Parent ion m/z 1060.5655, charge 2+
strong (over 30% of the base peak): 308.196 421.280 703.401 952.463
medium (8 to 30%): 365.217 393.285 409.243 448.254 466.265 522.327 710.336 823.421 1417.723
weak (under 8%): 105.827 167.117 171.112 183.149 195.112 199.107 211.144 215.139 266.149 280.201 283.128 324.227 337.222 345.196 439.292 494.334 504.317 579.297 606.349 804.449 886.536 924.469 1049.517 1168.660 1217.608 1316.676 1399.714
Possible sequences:
1. [+229.1629]-DSFMLEPPAVTPPLITY	99%
PTMs: a TMT 6/10/11-plex tag on the N-terminus; Chemical formula: C97[13C]4H155N18[15N]O28S; Precursor mass error: +2.4 ppm; From protein: Elongation factor G (fusA, A0A6P1ZPD8); Observed mass: 2119.116 Da; Order not fixed by the main ion series: S2-F3, P8-A9, P13-I15, T16-Y17
Annotation: int. PP-CO = 167.117, int. AV = 171.112, int. PL-CO = 183.149, int. PP = 195.112, int. TP = 199.107, int. PL = 211.144, int. IT = 215.139, int. PPA = 266.149, y2 = 283.128, int. PPL = 308.196, int. PLI = 324.227, b1 = 345.196, int. PPAV = 365.217, int. TPPL = 409.243, int. PPLI = 421.280, int. PPAVT = 466.265, int. PPLIT = 522.327, b3 = 579.297, y5 = 606.349, y6 = 703.401, b4 = 710.336, y7 = 804.449, b5 = 823.421, a6 = 924.469, b6 = 952.463, b7 = 1049.517, y11 = 1168.660, b9 = 1217.608, b10 = 1316.676, b11-H2O = 1399.714, b11 = 1417.723

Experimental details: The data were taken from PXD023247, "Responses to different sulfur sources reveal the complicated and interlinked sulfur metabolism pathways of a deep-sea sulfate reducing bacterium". Origin (species): Oceanidesulfovibrio marinus. Sample details: run type: fraction series; strain: CS1; material: cells. enzyme=trypsin. Fragmentation: HCD; instrument: Q Exactive Plus.